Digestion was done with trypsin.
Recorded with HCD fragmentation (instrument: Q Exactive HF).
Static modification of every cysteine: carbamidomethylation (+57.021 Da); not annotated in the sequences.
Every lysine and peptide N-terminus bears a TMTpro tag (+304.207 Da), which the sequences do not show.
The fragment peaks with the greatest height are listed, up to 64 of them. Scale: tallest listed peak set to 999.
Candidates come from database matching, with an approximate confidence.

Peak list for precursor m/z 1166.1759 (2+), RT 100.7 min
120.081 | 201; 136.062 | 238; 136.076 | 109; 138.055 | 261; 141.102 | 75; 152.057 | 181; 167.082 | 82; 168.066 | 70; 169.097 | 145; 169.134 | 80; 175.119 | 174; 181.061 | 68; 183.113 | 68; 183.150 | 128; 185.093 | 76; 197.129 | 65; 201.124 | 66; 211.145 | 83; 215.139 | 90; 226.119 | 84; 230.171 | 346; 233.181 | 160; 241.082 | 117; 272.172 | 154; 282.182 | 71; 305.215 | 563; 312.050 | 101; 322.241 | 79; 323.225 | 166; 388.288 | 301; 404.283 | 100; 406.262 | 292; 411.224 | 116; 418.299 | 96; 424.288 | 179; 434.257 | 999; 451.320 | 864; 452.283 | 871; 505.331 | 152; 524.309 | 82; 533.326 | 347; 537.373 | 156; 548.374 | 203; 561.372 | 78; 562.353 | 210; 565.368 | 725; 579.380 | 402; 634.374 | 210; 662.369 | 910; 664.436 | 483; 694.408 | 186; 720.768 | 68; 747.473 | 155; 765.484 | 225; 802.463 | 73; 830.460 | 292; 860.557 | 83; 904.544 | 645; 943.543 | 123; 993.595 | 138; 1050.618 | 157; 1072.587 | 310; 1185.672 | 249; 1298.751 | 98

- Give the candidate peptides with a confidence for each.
  #1 EVEPALELLEPIDQK: secure

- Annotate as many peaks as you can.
  141.102 is internal-PA-CO, 169.097 is internal-PA, 183.150 is internal-PI-CO, 211.145 is internal-PI, 282.182 is internal-PAL, 305.215 is tag ion, 406.262 is a(1), 411.224 is internal-EPAL, 434.257 is b(1), 451.320 is y(1), 505.331 is a(2), 524.309 is internal-PALEL, 533.326 is b(2), 561.372 is y(2)-H2O, 562.353 is y(2)-NH3, 579.380 is y(2), 634.374 is a(3), 662.369 is b(3), 694.408 is y(3), 802.463 is a(5), 830.460 is b(5), 904.544 is y(5), 943.543 is b(6), 1072.587 is b(7), 1185.672 is b(8), 1298.751 is b(9)

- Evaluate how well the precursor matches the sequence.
  The deviation from the calculated m/z of 1166.1688 is +6.1 ppm.

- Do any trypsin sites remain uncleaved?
  Missed cleavages: none.

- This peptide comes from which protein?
  Rab GDP dissociation inhibitor alpha (Gdi1, P50396), residues 365 to 379.

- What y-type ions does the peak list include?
  y1, y2, y3 and y5.